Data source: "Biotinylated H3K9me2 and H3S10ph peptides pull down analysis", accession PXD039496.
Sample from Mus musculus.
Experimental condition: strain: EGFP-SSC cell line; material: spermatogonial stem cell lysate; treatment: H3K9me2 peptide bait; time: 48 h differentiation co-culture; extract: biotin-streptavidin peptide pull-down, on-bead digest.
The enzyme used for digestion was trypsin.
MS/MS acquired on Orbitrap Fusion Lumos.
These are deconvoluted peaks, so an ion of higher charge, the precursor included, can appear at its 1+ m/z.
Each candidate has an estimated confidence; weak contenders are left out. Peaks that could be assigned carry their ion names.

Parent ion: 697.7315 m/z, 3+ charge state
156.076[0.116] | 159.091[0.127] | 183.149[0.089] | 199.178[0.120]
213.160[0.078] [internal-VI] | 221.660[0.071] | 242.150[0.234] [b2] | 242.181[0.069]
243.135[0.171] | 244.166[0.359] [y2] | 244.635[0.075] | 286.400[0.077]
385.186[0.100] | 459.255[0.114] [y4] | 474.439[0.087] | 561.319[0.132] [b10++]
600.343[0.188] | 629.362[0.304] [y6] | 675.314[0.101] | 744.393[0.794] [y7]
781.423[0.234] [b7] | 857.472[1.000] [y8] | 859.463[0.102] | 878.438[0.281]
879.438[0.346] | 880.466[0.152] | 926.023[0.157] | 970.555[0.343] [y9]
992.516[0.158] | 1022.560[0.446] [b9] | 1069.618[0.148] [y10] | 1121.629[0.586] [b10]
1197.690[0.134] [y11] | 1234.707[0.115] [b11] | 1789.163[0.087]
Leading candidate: LQTTVHTLQVIIDGLSQPK - 99%
Elemental formula: C93H159N25O29; Calculated mass: 2090.1736 Da; Mass error: -0.4 ppm; Share of listed intensity explained: 65%; Backbone bonds with an ion: 10 of 18; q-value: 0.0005; Protein: S1 RNA-binding domain-containing protein 1 (Srbd1, Q497V5)